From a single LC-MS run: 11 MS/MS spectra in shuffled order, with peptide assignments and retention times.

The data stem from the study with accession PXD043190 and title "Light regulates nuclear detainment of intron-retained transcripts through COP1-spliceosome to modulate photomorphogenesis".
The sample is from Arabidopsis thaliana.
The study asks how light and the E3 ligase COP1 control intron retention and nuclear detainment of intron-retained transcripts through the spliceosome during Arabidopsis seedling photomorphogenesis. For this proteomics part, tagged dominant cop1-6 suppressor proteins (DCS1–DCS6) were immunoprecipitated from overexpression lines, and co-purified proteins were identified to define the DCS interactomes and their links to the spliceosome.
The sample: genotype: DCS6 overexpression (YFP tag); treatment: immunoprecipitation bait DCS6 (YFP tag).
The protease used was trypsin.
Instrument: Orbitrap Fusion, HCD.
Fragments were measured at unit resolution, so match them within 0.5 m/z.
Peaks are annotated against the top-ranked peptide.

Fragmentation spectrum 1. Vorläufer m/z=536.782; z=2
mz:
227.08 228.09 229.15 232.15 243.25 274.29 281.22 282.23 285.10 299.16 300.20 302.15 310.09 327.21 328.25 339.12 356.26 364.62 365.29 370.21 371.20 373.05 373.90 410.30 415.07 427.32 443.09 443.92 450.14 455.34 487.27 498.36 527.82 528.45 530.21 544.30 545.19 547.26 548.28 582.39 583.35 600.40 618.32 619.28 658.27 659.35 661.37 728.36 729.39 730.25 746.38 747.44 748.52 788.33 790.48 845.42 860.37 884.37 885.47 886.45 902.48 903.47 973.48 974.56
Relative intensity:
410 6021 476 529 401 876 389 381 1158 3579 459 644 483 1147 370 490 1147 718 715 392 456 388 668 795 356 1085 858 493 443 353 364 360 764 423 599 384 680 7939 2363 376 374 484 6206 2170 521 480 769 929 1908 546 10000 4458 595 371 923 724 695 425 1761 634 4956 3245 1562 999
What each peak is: 228.09: b3, 232.15: y2, 274.29: y5^2+, 299.16: a4, 327.21: b4, 450.14: y4, 455.34: b5, 487.27: y10^2+, 498.36: a6, 527.82: p-H2O^2+, 530.21: y5-NH3, 547.26: y5, 548.28: y5 13C, 618.32: y6, 619.28: y6 13C, 728.36: y7-H2O, 729.39: y7-NH3, 730.25: y7-NH3 13C, 746.38: y7, 747.44: y7 13C, 845.42: y8, 884.37: y9-H2O, 885.47: y9-NH3, 886.45: y9-NH3 13C, 902.48: y9, 903.47: y9 13C, 973.48: y10, 974.56: y10 13C
First choice: VAGVQAPSMGR
ID confidence: very strong
Eluted at 35.6 min

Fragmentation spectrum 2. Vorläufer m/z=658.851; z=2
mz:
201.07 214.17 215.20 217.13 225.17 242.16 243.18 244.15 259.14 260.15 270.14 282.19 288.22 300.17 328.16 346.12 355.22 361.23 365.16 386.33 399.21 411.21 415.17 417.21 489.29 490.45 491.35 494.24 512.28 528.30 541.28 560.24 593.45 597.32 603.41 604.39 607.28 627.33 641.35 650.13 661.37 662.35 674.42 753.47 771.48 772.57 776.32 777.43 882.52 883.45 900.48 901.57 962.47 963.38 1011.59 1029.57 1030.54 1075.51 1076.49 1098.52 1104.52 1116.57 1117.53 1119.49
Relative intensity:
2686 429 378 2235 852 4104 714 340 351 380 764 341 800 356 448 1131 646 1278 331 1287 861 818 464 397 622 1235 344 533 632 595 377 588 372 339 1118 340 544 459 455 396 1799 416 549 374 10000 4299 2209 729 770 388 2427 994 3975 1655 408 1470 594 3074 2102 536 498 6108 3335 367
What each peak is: 201.07: b2, 242.16: y2-H2O, 270.14: b3-H2O, 288.22: b3, 361.23: y3, 386.33: y7^2+, 399.21: b4-H2O, 417.21: b4, 490.45: y4, 491.35: y4 13C, 528.30: b5-H2O, 603.41: y5, 604.39: y5 13C, 674.42: y6, 753.47: y7-H2O, 771.48: y7, 772.57: y7 13C, 882.52: y8-H2O, 900.48: y8, 901.57: y8 13C, 1011.59: y9-H2O, 1029.57: y9, 1030.54: y9 13C, 1098.52: y10-H2O, 1116.57: y10, 1117.53: y10 13C
First choice: SLSEEPALETLK
ID confidence: very strong
Eluted at 49.9 min

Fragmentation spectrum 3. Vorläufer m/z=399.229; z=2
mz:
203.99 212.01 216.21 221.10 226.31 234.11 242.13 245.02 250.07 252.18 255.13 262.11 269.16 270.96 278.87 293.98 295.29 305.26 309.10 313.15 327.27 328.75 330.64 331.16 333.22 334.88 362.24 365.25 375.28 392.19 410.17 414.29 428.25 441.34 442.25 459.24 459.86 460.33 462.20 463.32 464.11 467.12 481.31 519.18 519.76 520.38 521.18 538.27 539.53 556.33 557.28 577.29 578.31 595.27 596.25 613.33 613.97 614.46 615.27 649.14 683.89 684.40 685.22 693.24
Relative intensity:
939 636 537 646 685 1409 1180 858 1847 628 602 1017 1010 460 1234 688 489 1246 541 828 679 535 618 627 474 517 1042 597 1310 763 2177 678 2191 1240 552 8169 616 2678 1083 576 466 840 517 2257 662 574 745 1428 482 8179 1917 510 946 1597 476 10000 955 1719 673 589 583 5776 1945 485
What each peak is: 242.13: b3, 278.87: y6^2+, 305.26: y3, 362.24: y4, 459.24: y5, 538.27: y6-H2O, 556.33: y6, 557.28: y6 13C, 613.33: y7, 684.40: y8, 685.22: y8 13C
First choice: LAGPPGTGK
ID confidence: very strong
Eluted at 24.5 min

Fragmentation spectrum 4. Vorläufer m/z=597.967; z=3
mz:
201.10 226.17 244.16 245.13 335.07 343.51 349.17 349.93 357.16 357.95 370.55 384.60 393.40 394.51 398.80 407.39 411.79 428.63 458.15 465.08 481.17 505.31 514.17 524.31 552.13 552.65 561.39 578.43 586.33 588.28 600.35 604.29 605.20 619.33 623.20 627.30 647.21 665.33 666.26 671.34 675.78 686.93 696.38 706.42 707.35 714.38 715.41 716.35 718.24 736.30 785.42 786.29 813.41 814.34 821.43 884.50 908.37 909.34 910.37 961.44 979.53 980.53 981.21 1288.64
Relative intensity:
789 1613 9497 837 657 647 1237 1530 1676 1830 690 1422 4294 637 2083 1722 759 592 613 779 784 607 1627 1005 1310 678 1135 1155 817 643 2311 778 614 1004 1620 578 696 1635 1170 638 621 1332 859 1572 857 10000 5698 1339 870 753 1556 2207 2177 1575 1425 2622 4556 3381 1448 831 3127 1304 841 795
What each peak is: 201.10: b2, 226.17: y2-H2O, 244.16: y2, 357.16: b3 or y3, 357.95: b6^2+, 407.39: b7^2+, 481.17: y9-H2O^2+, 578.43: b11-H2O^2+, 600.35: b5, 619.33: y5, 696.38: b6-H2O, 706.42: y6, 707.35: y6 13C, 714.38: b6, 715.41: b6 13C, 718.24: y13^2+ or b13^2+, 785.42: a7, 813.41: b7, 821.43: y7, 884.50: b8, 908.37: y8, 909.34: y8 13C, 961.44: y9-H2O, 979.53: y9, 980.53: y9 13C, 1288.64: b12
First choice: SLRQDNVASDSDFIPK
ID confidence: very strong
Eluted at 44.9 min

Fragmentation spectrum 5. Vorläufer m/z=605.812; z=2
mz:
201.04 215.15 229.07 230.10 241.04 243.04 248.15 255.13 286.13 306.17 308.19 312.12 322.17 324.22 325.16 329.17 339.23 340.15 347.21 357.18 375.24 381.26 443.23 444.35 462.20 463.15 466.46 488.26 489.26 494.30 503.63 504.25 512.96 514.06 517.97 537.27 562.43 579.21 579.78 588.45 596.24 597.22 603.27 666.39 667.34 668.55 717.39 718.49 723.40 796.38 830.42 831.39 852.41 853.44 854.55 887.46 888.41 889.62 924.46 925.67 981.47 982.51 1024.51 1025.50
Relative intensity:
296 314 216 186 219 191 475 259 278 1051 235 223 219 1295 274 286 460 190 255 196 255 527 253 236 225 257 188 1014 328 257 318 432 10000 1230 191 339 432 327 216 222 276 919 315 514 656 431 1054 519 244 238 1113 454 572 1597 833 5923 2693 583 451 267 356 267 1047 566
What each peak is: 286.13: y2-H2O, 306.17: b3-H2O, 324.22: b3, 357.18: y3-H2O, 375.24: y3, 381.26: b4, 488.26: y4, 489.26: y4 13C, 494.30: b5, 512.96: y9^2+, 603.27: y5, 717.39: y6, 718.49: y6 13C, 723.40: b7, 830.42: y7, 831.39: y7 13C, 887.46: y8, 888.41: y8 13C, 1024.51: y9, 1025.50: y9 13C
First choice: SVHGLNDIAER
ID confidence: very strong
Eluted at 32.9 min

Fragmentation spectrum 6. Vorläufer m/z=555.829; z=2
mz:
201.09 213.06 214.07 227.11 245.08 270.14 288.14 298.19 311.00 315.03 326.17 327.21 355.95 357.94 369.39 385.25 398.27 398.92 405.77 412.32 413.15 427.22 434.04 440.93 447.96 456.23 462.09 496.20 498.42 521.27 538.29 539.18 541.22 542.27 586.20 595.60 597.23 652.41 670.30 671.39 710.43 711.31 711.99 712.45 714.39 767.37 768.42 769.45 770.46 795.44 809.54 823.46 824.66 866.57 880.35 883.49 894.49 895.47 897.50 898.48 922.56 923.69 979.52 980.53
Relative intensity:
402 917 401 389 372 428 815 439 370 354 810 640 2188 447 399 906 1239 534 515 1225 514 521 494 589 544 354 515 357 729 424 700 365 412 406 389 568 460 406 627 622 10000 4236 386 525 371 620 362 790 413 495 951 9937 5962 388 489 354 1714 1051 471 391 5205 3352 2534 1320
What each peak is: 201.09: a2, 288.14: y3, 355.95: b6^2+, 385.25: b3, 412.32: b7^2+, 710.43: b6, 711.31: b6 13C, 795.44: a7, 823.46: b7, 824.66: b7 13C, 894.49: a8, 922.56: b8, 923.69: b8 13C, 979.52: b9
First choice: IDRIPDIVGL
ID confidence: very strong
Eluted at 67.9 min

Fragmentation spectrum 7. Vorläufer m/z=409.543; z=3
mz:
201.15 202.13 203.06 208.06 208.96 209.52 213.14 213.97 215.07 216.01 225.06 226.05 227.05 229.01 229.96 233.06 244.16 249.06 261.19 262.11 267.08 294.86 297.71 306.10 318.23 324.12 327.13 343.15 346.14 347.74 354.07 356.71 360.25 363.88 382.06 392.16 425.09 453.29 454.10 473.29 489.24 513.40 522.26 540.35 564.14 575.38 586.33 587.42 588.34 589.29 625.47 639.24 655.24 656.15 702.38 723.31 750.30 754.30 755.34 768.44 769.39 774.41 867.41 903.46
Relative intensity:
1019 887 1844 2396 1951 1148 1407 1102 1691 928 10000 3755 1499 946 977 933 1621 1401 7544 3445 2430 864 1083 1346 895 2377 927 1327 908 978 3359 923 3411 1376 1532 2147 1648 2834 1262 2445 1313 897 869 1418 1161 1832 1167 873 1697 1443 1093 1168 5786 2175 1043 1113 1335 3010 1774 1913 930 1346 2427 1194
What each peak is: 244.16: y2-NH3, 261.19: y2, 294.86: y5^2+, 324.12: b3, 360.25: y3, 453.29: b4, 473.29: y4, 588.34: y5, 639.24: b5, 754.30: b6, 755.34: b6 13C, 774.41: y6, 867.41: b7, 903.46: y7
First choice: VSHEWDLVNK
ID confidence: very strong
Eluted at 39.2 min

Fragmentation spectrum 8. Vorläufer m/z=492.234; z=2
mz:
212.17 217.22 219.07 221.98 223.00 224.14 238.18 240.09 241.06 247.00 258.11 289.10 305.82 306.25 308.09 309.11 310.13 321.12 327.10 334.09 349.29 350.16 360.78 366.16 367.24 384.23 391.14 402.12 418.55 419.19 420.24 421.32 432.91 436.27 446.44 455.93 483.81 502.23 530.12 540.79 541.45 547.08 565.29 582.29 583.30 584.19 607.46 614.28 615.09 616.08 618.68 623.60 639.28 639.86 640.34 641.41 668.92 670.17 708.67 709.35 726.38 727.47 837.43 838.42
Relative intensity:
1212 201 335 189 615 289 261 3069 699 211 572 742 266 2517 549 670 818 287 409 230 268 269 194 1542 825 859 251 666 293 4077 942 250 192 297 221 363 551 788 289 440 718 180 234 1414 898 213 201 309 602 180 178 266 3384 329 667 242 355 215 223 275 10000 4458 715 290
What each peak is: 240.09: b2-H2O, 258.11: b2, 289.10: y2-NH3, 306.25: y2, 327.10: b3-H2O, 384.23: b4-H2O, 402.12: b4, 419.19: y3, 420.24: y3 13C, 582.29: y4, 639.28: y5, 709.35: y6-NH3, 726.38: y6, 727.47: y6 13C, 837.43: y7-NH3, 838.42: y7-NH3 13C
First choice: EQSGYLMR
ID confidence: very strong
Eluted at 33.1 min

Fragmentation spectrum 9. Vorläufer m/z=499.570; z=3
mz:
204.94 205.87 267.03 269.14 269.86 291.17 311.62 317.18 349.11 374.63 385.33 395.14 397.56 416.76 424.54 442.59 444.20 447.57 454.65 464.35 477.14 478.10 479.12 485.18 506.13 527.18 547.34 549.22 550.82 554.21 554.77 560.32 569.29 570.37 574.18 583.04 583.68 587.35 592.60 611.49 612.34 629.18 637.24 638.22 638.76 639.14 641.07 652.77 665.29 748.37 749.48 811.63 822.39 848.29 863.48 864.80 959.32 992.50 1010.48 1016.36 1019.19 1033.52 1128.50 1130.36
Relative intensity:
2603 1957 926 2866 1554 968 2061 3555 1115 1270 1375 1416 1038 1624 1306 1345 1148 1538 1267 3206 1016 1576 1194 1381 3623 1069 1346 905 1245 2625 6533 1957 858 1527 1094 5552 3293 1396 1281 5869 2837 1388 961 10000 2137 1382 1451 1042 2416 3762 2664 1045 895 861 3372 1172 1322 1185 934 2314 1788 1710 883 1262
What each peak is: 204.94: b2, 317.18: y3, 464.35: y4, 506.13: y8^2+, 554.77: y9^2+, 583.04: y10^2+, 611.49: y5, 612.34: y5 13C, 748.37: y6, 863.48: y7, 1010.48: y8, 1033.52: b9
First choice: GM(+15.99)QGPFDHFFGLK
ID confidence: very strong
Eluted at 63.2 min

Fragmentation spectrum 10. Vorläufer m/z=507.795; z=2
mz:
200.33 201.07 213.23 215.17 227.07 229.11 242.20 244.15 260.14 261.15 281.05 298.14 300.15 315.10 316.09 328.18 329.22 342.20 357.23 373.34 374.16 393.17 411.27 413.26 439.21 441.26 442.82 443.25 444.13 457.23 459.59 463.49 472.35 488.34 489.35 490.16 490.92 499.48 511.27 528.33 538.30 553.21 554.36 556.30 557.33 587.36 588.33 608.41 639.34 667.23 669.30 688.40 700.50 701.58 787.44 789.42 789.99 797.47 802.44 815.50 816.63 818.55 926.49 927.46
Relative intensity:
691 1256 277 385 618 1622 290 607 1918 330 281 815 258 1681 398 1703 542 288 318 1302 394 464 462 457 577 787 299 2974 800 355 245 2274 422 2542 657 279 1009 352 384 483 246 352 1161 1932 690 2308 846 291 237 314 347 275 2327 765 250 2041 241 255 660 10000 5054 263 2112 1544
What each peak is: 242.20: y2-H2O, 260.14: y2, 298.14: b3-NH3, 315.10: b3, 373.34: y3, 374.16: y3 13C, 411.27: b4-NH3, 463.49: y8-H2O^2+, 488.34: y4, 489.35: y4 13C, 587.36: y5, 588.33: y5 13C, 700.50: y6, 701.58: y6 13C, 797.47: y7-H2O, 815.50: y7, 816.63: y7 13C, 926.49: y8-NH3, 927.46: y8-NH3 13C
First choice: AQDLVDIIK
ID confidence: very strong
Eluted at 56.0 min

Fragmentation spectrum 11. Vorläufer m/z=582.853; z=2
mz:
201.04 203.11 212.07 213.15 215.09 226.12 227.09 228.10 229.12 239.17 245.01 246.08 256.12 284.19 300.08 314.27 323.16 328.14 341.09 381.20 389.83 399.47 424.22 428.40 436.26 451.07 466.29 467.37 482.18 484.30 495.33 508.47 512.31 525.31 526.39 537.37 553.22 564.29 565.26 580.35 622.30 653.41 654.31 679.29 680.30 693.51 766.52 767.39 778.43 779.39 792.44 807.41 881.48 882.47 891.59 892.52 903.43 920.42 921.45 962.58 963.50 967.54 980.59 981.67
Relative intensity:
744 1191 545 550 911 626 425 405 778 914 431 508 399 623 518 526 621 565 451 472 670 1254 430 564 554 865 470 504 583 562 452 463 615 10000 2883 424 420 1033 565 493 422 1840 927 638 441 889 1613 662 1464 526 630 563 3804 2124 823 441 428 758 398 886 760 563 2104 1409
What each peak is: 203.11: y2, 256.12: a3, 284.19: b3, 314.27: y3-NH3, 381.20: b4-H2O, 428.40: y4, 484.30: a5, 512.31: b5, 525.31: y5, 526.39: y5 13C, 653.41: y6, 654.31: y6 13C, 766.52: y7, 767.39: y7 13C, 881.48: y8, 882.47: y8 13C, 962.58: b9, 980.59: y9, 981.67: y9 13C
First choice: ALVDLKPPQLA
ID confidence: very strong
Eluted at 62.5 min